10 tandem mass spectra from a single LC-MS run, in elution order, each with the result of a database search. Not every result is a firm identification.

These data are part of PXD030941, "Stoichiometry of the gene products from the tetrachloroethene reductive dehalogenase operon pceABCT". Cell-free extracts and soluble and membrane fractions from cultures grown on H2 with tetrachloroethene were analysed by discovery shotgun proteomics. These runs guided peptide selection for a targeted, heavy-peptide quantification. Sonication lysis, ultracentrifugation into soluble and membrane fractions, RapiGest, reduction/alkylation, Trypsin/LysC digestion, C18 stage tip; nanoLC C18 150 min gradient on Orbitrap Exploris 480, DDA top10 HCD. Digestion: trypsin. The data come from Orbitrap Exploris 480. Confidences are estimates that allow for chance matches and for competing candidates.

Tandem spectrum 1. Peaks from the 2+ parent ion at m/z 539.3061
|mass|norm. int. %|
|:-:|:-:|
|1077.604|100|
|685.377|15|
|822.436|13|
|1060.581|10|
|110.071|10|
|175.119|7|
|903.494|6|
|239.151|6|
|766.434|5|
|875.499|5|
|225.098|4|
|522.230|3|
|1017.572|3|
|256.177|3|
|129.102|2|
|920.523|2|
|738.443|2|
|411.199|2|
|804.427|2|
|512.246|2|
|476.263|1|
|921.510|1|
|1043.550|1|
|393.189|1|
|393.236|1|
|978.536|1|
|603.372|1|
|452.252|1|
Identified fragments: 1077.604 [prec] | 685.377 [y(5)] | 822.436 [y(6)] | 110.071 [imm(H)] | 175.119 [y(1)] | 903.494 [b(7)] | 239.151 [b(2)-17] | 766.434 [b(6)] | 875.499 [a(7)] | 256.177 [b(2)] | 738.443 [a(6)] | 393.236 [b(3)] | 978.536 [y(7)] | 603.372 [b(5)] | 452.252 [b(7)^2]
Proposed peptide: VRHPLYHR
P(correct): 99%
Lower-ranked matches: none

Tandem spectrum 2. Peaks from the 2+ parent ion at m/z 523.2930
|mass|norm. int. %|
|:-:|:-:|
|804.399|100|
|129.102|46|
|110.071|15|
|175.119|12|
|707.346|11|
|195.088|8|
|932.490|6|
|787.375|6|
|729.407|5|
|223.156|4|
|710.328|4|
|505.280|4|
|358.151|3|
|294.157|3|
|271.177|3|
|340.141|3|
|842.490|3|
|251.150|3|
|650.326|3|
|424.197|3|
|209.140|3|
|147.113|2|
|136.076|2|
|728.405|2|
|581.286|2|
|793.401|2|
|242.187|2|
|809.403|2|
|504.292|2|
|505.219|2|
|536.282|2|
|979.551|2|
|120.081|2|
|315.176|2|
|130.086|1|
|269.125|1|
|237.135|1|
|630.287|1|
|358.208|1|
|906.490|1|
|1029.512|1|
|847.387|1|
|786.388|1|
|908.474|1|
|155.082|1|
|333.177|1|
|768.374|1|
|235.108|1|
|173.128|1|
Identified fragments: 804.399 [y(7)] | 175.119 [y(1)] | 707.346 [y(6)] | 932.490 [y(8)] | 787.375 [y(7)-17] | 650.326 [y(5)] | 242.187 [b(2)] | 536.282 [y(4)] | 120.081 [imm(F)] | 269.125 [int(PGN)] | 630.287 [int(PGNFVD)] | 786.388 [y(7)-18] | 155.082 [int(PG)]
Proposed peptide: IKPGNFVDR
P(correct): 99%
Lower-ranked matches: none

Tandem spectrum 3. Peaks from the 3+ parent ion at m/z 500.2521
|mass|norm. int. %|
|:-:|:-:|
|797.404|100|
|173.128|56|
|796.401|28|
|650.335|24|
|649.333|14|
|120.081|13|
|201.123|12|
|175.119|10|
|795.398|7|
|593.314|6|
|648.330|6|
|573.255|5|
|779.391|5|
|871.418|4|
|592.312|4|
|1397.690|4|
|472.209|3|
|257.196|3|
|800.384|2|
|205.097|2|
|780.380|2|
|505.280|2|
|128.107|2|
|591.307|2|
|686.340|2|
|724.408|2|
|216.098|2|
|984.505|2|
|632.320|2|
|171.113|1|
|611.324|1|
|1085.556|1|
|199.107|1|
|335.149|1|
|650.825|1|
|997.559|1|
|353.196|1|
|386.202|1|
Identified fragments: 175.119 [y(1)] | 795.398 [b(8)-18] | 573.255 [y(4)] | 871.418 [y(7)] | 1397.690 [y(12)] | 472.209 [y(3)] | 800.384 [y(6)] | 686.340 [y(5)] | 984.505 [y(8)] | 171.113 [a(2)] | 1085.556 [y(9)] | 199.107 [b(2)] | 335.149 [y(2)] | 650.825 [y(11)^2]
Proposed peptide: TPSQTLANLTHC[+57.0215]R
P(correct): 90%
Lower-ranked matches: none

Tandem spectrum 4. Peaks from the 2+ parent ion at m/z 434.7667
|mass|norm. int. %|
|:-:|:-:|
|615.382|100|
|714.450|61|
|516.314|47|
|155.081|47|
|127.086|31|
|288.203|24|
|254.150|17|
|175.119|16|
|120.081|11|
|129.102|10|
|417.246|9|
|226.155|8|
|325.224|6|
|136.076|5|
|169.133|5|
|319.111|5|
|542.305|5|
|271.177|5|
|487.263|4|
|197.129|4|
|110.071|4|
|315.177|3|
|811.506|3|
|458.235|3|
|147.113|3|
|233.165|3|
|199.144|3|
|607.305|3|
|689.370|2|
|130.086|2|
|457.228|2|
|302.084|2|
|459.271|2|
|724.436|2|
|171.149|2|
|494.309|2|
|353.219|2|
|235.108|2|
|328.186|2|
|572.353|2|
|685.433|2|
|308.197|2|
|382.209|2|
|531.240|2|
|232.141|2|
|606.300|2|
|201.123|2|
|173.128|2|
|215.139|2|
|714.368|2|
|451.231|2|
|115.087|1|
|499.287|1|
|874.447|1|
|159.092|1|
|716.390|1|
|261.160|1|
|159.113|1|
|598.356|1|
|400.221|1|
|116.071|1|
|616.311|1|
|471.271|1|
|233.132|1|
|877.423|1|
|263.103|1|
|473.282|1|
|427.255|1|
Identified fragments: 615.382 [y(5)] | 714.450 [y(6)] | 516.314 [y(4)] | 155.081 [b(2)] | 127.086 [a(2)] | 288.203 [y(2)] | 254.150 [b(3)] | 175.119 [y(1)] | 417.246 [y(3)] | 226.155 [a(3)] | 325.224 [a(4)] | 169.133 [int(PV-28)] | 271.177 [y(2)-17] | 197.129 [int(PV)] | 811.506 [y(7)] | 199.144 [int(VV)] | 171.149 [int(VV-28)] | 353.219 [b(4)] | 328.186 [int(VVE)] | 308.197 [y(5)^2] | 499.287 [y(4)-17] | 598.356 [y(5)-17] | 400.221 [y(3)-17] | 427.255 [int(VVVE)]
Proposed peptide: GPVVVEIR
P(correct): 99%
Lower-ranked matches: none

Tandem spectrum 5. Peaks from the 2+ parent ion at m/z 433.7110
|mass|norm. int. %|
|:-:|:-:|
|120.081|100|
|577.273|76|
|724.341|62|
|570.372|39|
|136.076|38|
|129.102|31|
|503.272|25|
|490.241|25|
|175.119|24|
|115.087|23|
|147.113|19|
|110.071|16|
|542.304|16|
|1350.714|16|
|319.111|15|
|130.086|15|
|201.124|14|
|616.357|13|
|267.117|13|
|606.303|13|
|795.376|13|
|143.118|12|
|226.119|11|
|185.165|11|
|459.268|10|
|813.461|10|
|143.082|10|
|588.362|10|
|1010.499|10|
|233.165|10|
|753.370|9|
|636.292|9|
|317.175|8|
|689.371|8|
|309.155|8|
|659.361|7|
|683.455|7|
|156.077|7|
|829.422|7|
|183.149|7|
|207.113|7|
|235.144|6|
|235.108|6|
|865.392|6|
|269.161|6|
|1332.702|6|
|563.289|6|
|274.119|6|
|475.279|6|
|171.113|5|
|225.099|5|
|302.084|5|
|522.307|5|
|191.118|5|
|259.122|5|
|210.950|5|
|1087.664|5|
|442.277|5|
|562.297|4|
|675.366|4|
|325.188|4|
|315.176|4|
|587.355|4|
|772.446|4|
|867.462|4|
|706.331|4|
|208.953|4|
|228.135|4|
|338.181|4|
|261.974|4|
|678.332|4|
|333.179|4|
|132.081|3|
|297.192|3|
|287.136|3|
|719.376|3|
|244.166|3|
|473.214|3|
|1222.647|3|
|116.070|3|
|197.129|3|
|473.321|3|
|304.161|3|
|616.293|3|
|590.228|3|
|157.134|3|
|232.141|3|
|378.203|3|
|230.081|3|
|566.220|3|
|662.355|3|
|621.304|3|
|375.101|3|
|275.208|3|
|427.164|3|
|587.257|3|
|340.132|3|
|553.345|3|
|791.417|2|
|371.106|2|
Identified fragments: 120.081 [imm(F)] | 577.273 [y(4)] | 724.341 [y(5)] | 490.241 [y(3)] | 175.119 [y(1)] | 115.087 [a(2)] | 795.376 [y(6)] | 143.082 [b(2)] | 706.331 [y(5)-18] | 287.136 [y(2)-17] | 473.214 [y(3)-17] | 304.161 [y(2)]
Proposed peptide: AAFSWER
P(correct): 99%
Lower-ranked matches: none
Likely also present: IGLPGAVLTHRPADGEK, 4+, precursor 433.49. Ions: 147.113 [y(1)] | 171.113 [b(2)] | 333.179 [y(3)] | 616.293 [y(6)] | 1010.499 [y(9)] | 1222.647 [y(11)] | 1350.714 [y(13)]

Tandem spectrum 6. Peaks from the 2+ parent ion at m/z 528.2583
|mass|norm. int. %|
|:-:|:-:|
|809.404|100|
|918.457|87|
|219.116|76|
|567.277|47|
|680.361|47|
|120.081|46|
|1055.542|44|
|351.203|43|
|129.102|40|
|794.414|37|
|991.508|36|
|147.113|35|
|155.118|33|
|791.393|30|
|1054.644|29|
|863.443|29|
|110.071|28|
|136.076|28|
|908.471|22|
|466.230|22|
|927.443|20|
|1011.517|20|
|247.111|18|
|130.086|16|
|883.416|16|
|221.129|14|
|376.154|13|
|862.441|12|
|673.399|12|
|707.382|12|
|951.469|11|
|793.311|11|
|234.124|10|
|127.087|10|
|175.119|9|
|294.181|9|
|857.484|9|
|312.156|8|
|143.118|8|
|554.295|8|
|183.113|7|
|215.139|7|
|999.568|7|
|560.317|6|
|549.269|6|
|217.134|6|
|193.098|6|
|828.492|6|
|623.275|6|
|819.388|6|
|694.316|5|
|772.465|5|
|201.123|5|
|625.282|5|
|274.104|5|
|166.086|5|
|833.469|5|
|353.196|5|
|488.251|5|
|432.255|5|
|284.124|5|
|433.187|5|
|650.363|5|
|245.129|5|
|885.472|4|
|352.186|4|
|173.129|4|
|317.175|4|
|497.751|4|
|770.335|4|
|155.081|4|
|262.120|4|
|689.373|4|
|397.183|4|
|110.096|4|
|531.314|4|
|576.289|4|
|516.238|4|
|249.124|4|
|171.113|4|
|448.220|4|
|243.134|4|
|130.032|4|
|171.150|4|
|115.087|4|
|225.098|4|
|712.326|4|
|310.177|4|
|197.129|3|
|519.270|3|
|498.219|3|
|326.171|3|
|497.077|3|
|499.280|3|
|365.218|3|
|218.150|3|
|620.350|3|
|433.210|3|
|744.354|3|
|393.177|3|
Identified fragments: 809.404 [y(7)] | 219.116 [a(2)] | 567.277 [y(5)] | 680.361 [y(6)] | 120.081 [imm(F)] | 351.203 [y(3)] | 129.102 [y(1)-18] | 147.113 [y(1)] | 791.393 [y(7)-18] | 908.471 [y(8)] | 466.230 [y(4)] | 247.111 [b(2)] | 130.086 [y(1)-17] | 376.154 [b(3)] | 294.181 [y(2)] | 312.156 [b(3)-64] | 183.113 [b(2)-64] | 549.269 [y(5)-18] | 274.104 [int(TDG)] | 448.220 [y(4)-18]
Proposed peptide: M[+15.9949]VELTDGFK
P(correct): 99%
Lower-ranked matches: none

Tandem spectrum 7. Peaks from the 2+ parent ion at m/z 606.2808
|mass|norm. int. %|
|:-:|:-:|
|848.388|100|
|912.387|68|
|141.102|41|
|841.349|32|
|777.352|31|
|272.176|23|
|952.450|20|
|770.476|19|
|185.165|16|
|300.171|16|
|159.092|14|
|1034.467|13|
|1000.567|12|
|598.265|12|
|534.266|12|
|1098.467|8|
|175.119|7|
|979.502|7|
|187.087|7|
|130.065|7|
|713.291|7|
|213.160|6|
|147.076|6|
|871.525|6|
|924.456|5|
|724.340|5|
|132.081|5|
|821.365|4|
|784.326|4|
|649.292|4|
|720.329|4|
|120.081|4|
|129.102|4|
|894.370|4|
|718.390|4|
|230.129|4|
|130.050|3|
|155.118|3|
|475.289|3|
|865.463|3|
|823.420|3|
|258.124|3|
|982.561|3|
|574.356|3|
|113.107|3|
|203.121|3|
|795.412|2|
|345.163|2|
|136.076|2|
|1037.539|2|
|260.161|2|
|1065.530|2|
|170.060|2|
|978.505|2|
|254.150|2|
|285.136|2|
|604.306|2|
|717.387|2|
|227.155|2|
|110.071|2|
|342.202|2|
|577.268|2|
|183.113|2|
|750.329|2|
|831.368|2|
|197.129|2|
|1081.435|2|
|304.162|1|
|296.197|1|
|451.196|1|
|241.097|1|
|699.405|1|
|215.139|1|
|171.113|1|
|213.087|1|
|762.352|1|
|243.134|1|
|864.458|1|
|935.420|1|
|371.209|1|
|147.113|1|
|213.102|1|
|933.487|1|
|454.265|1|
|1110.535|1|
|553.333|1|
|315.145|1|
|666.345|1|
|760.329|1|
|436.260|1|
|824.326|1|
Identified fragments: 848.388 [y(8)-64] | 912.387 [y(8)] | 841.349 [y(7)] | 777.352 [y(7)-64] | 272.176 [a(2)] | 300.171 [b(2)] | 159.092 [imm(W)] | 1034.467 [y(9)-64] | 598.265 [y(4)] | 534.266 [y(4)-64] | 1098.467 [y(9)] | 175.119 [y(1)] | 713.291 [y(5)] | 784.326 [y(6)] | 649.292 [y(5)-64] | 720.329 [y(6)-64] | 120.081 [imm(F)] | 894.370 [y(8)-18] | 1081.435 [y(9)-17] | 304.162 [y(2)] | 451.196 [y(3)] | 371.209 [b(3)] | 315.145 [int(WAG)] | 824.326 [y(7)-17]
Proposed peptide: IWAGADFM[+15.9949]ER
P(correct): 99%
Lower-ranked matches: none
Likely also present: VIETPVVSAVAK, 2+, precursor 606.86. Ions: 147.113 [y(1)] | 213.160 [b(2)] | 342.202 [b(3)] | 475.289 [y(5)] | 574.356 [y(6)] | 770.476 [y(8)] | 871.525 [y(9)] | 1000.567 [y(10)]

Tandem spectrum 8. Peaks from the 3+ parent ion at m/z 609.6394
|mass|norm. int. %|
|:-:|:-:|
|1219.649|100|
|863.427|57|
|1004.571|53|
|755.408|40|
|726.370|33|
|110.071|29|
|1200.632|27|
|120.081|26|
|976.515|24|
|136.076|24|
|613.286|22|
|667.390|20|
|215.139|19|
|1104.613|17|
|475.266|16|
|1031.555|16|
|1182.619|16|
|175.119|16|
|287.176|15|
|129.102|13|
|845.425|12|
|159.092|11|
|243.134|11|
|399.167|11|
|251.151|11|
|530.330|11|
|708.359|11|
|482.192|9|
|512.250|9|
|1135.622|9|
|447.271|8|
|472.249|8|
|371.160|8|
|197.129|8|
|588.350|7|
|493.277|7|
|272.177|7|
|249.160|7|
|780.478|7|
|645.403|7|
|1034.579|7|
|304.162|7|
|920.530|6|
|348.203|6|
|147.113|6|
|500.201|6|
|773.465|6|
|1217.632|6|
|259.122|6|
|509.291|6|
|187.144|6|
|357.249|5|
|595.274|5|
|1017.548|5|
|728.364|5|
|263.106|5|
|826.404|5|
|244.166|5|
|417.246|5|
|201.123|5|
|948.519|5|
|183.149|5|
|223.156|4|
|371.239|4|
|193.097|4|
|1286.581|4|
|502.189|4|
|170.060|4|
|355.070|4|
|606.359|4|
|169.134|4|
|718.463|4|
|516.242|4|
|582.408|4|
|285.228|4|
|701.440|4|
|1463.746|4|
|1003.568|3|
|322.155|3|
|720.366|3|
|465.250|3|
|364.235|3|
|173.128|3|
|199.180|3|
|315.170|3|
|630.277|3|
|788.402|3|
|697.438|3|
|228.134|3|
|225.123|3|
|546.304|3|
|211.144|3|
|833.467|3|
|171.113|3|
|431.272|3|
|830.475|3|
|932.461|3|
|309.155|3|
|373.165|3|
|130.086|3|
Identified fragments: 120.081 [imm(F)] | 175.119 [y(1)] | 159.092 [imm(W)] | 1135.622 [y(9)] | 272.177 [a(2)] | 645.403 [y(5)] | 1034.579 [y(8)] | 920.530 [y(7)] | 773.465 [y(6)] | 1017.548 [y(8)-17] | 1463.746 [y(13)-64] | 431.272 [y(3)]
Proposed peptide: WLGGM[+15.9949]MTNFQTIQKR
P(correct): 45%
Lower-ranked matches: WLGGMM[+15.9949]TNFQTIQKR [40%]
The doubt is over which residue is modified.
Likely also present: DRDDIIFGLR, 2+, precursor 610.33. Ions: 502.189 [b(4)] | 718.463 [y(6)] | 948.519 [y(8)] | 1104.613 [y(9)]

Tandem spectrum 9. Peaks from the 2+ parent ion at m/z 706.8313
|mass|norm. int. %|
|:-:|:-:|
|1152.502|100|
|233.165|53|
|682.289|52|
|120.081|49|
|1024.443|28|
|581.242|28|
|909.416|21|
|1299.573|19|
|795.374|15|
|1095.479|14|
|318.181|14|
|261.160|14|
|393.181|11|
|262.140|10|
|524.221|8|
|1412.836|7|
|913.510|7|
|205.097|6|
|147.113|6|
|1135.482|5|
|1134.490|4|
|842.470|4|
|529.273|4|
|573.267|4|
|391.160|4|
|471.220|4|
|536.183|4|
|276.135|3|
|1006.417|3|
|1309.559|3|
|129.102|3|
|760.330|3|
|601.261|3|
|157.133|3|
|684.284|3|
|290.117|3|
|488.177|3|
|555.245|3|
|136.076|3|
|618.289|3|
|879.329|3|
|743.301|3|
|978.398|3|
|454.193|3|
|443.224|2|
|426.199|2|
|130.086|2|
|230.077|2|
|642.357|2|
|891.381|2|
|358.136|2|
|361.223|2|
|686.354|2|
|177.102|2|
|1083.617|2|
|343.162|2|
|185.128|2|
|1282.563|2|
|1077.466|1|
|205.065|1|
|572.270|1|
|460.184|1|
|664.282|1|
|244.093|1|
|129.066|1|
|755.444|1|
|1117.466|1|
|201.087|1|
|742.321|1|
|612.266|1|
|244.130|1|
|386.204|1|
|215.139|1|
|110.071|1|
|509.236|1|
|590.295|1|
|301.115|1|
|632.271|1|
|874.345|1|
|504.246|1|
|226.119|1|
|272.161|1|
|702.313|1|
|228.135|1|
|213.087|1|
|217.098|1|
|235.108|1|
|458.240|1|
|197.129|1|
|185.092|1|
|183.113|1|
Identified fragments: 1152.502 [y(11)] | 233.165 [a(2)] | 682.289 [y(6)] | 120.081 [imm(F)] | 1024.443 [y(9)] | 581.242 [y(5)] | 909.416 [y(8)] | 1299.573 [y(12)] | 795.374 [y(7)] | 1095.479 [y(10)] | 318.181 [b(3)] | 261.160 [b(2)] | 393.181 [y(3)] | 262.140 [y(2)] | 524.221 [y(4)] | 205.097 [int(FG)] | 147.113 [y(1)] | 1135.482 [y(11)-17] | 1134.490 [b(11)-17] | 391.160 [int(FGAD)] | 276.135 [int(FGA)] | 129.102 [y(1)-18] | 601.261 [b(6)-17] | 290.117 [int(TGM)] | 618.289 [b(6)] | 130.086 [y(1)-17] | 230.077 [int(DN)] | 358.136 [int(GADN)] | 177.102 [int(FG-28)] | 343.162 [int(DNI)] | 1077.466 [y(10)-18] | 664.282 [y(6)-18] | 244.093 [int(GAD)] | 129.066 [int(GA)] | 244.130 [y(2)-18] | 386.204 [int(NITG)] | 215.139 [int(IT)] | 590.295 [a(6)] | 301.115 [int(ADN)] | 504.246 [b(5)] | 272.161 [int(ITG)] | 228.135 [int(NI)] | 197.129 [int(IT-18)]
Proposed peptide: LFGADNITGMMDK
P(correct): 99%
Lower-ranked matches: none
Likely also present: AEEGLASLLPAEGR, 2+, precursor 706.87. Ions: 201.087 [b(2)] | 529.273 [y(5)] | 642.357 [y(6)] | 755.444 [y(7)] | 842.470 [y(8)] | 913.510 [y(9)] | 1083.617 [y(11)]

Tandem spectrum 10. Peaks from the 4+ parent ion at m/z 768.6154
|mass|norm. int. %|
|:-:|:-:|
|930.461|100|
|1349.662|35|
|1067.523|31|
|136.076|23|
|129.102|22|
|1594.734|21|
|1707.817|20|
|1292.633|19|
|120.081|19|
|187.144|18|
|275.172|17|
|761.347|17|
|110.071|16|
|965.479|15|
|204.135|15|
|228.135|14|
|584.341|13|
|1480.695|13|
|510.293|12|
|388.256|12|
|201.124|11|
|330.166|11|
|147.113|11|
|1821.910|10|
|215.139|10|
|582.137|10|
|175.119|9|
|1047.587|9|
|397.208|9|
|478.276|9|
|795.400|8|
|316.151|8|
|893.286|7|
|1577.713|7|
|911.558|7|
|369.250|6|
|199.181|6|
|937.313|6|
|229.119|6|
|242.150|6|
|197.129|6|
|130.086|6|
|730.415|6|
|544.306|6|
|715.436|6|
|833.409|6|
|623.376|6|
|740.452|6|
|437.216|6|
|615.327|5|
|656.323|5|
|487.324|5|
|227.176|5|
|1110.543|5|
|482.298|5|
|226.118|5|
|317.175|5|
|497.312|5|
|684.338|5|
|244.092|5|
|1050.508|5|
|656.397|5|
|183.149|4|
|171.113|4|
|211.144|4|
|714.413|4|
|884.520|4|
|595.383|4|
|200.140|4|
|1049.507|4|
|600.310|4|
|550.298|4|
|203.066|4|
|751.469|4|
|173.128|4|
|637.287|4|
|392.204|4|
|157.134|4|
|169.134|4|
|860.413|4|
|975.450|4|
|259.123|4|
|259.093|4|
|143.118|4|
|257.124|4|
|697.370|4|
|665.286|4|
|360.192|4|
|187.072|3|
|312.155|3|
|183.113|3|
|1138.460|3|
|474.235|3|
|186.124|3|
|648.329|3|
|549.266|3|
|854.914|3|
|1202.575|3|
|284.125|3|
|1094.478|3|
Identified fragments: 930.461 [y(8)] | 1349.662 [y(12)] | 1067.523 [y(9)] | 136.076 [imm(Y)] | 1594.734 [y(14)] | 1707.817 [y(15)] | 1292.633 [y(11)] | 120.081 [imm(F)] | 110.071 [imm(H)] | 228.135 [int(LN)] | 1480.695 [y(13)] | 201.124 [int(DL-28)] | 175.119 [y(1)] | 478.276 [y(4)] | 316.151 [b(3)] | 1577.713 [y(14)-17] | 199.181 [int(LL-28)] | 229.119 [int(DL)] | 833.409 [y(7)] | 227.176 [int(LL)] | 226.118 [int(PQ)] | 244.092 [int(NE)] | 1050.508 [y(9)-18 13C] | 200.140 [int(LN-28)] | 1049.507 [y(9)-18] | 203.066 [b(2)] | 259.093 [int(EE)] | 187.072 [int(EG)] | 1138.460 [b(10)]
Proposed peptide: SDLYNEGTEELLLNMGPQHPSMHGVFR
P(correct): 99%
Lower-ranked matches: none